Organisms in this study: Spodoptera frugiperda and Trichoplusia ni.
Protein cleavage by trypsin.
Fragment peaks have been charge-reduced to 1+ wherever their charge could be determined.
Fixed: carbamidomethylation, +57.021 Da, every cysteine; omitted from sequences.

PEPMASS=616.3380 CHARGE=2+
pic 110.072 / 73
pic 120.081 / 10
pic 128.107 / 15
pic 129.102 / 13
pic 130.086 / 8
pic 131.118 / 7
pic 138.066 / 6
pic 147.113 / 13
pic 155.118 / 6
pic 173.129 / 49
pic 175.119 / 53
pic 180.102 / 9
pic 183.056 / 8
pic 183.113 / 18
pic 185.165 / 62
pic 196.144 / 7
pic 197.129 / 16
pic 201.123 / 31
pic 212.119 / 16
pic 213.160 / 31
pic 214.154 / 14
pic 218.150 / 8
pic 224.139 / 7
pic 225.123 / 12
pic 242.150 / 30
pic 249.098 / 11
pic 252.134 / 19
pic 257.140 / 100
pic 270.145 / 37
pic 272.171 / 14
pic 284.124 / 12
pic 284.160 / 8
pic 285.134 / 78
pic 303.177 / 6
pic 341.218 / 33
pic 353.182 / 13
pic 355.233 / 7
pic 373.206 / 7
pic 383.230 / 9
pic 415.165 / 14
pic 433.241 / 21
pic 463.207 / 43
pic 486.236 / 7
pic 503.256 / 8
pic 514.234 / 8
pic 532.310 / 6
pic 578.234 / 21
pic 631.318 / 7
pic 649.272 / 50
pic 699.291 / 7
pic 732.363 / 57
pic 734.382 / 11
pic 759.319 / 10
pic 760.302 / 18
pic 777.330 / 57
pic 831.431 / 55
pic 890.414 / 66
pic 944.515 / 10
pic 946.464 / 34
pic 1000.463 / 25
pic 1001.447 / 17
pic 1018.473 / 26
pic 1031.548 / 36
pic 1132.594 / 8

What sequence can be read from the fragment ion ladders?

With a charge of 2+, the precursor at m/z 616.3380 amounts to 1230.661 Da as a neutral molecule.

y ladder from the C-terminus, baseline water + proton = 19.018:
y1 175.119: +156.101 = R
y(n) 503.256: +328.137 = unidentified residues
y(n) 631.318: +128.062 = Q
y(n) 732.363: +101.045 = T
y(n) 831.431: +99.068 = V
y(n) 944.515: +113.084 = L/I
y(n) 1031.548: +87.033 = S
y(n) 1132.594: +101.046 = T
Last y ion to MH+: 99.07 = V

That gives VTSLVTQ(328.137 Da)R; these steps do not settle the rest. Leu and Ile weigh the same, so both are written L.

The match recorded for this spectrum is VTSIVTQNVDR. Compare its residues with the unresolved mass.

328.137 Da is NVD, whose residues add up to 328.138.
The whole peptide comes to 1230.657 Da, against 1230.661 measured.

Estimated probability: 99%
Matched peaks: 173.129 is a2, 175.119 is y1, 183.113 is b2-H2O, 201.123 is b2, 270.145 is b3-H2O, 383.230 is b4-H2O, 503.256 is y4, 631.318 is y5, 732.363 is y6, 831.431 is y7, 944.515 is y8, 1031.548 is y9, 1132.594 is y10